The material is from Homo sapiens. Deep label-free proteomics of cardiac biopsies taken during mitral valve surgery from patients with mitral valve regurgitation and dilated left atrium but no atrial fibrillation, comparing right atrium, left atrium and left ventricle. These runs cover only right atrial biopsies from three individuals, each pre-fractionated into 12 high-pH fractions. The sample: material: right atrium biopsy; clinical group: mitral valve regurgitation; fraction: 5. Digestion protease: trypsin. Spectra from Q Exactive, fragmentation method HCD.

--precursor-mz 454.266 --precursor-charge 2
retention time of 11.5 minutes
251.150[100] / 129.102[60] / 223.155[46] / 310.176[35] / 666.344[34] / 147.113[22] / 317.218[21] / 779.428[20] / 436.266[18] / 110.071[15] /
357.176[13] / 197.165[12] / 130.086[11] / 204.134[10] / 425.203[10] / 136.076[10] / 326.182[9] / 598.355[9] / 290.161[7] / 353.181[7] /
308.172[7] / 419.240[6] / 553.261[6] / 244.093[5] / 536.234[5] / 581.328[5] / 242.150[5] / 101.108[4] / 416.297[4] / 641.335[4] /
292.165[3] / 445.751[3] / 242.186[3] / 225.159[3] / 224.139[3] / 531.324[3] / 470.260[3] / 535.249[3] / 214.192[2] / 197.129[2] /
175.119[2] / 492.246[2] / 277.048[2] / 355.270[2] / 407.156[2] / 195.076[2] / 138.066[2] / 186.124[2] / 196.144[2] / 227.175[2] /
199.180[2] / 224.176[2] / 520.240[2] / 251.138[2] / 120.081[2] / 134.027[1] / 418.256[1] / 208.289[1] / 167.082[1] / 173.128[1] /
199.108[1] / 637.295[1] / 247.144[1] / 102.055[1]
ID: KLVEQYK (80%)
Neutral mass: 906.517 Da
Peak assignments: a1 101.108 | E immonium 102.055 | y1-18 129.102 | y1-17 130.086 | Y immonium 136.076 | y1 147.113 | a2 214.192 | b2-18 224.176 | b2-17 225.159 | b2 242.186 | y2-18 292.165 | y2 310.176 | int(VEQ) 357.176 | prec-17(2+) 445.751 | int(LVEQ) 470.260 | int(VEQY) 520.240 | b5-17 581.328 | b5 598.355 | y5 666.344 | y6 779.428